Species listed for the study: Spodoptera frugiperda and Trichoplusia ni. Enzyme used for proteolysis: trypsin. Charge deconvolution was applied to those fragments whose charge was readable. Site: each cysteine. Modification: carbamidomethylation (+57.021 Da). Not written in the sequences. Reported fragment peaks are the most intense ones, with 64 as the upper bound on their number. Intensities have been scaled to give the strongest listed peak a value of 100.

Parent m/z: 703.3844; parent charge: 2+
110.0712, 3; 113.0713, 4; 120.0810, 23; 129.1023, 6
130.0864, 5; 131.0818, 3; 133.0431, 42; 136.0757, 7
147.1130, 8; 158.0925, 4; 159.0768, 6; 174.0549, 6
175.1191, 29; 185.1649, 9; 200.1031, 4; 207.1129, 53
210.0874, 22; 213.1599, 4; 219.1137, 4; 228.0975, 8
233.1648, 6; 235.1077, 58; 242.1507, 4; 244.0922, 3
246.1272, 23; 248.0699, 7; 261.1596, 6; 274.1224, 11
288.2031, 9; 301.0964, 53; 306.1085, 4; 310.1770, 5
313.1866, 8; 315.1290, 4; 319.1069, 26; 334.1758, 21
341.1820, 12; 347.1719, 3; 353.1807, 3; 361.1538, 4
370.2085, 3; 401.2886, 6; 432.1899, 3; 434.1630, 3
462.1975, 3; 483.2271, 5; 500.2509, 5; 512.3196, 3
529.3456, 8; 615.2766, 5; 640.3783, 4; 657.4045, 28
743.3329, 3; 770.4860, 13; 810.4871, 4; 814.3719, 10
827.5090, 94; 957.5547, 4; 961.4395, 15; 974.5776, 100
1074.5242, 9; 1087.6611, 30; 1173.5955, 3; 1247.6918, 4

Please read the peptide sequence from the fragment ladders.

Since the precursor at m/z 703.3844 has charge 2+, its neutral mass is 1404.754 Da.

Stepping through the y ions from the C-terminus, beginning from water plus a proton (19.018):
y1 175.1191: +156.1013 = R
y2 288.2031: +113.0840 = L/I
y3 401.2886: +113.0855 = L/I
y4 529.3456: +128.0570 = Q
y5 657.4045: +128.0589 = Q
y6 770.4860: +113.0815 = L/I
y7 827.5090: +57.0230 = G
y8 974.5776: +147.0686 = F
y9 1087.6611: +113.0835 = L/I
y10 1247.6918: +160.0307 = C(+57.02)
Subtracting the last y ion from MH+: 158.07 = a gap (could be A + S, or G + T, in either order)

The b series is read from the N-terminus and starts from a proton (1.007):
b2 159.0768: +158.0695 = a gap (could be A + S, or G + T, in either order)
b3 319.1069: +160.0301 = C(+57.02)
b4 432.1899: +113.0830 = L/I

Together the steps give <158.0695>CLFGLQQLLR, with each open stretch written as its mass. Read L as L or I.

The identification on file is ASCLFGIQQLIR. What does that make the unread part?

AS weighs 158.069, for the gap of 158.0695.
Its calculated mass is 1404.755 Da, and the precursor gives 1404.754.

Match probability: 99%
Fragment annotation: imm F (120.08); a2 (131.08); imm C(cam) (133.04); y1-17 (158.09); b2 (159.08); y1 (175.12); internal LF-28 (233.16); internal IQ (242.15); internal CL-28 (246.13); internal SC (248.07); internal LF (261.16); internal CL (274.12); y2 (288.20); b3-18 (301.10); b3 (319.11); internal SCL (361.15); internal IQQ (370.21); y3 (401.29); b4 (432.19); y4-17 (512.32); y4 (529.35); y5-17 (640.38); y5 (657.40); y6 (770.49); y7-17 (810.49); y7 (827.51); y8-17 (957.55); y8 (974.58); y9 (1087.66); y10 (1247.69)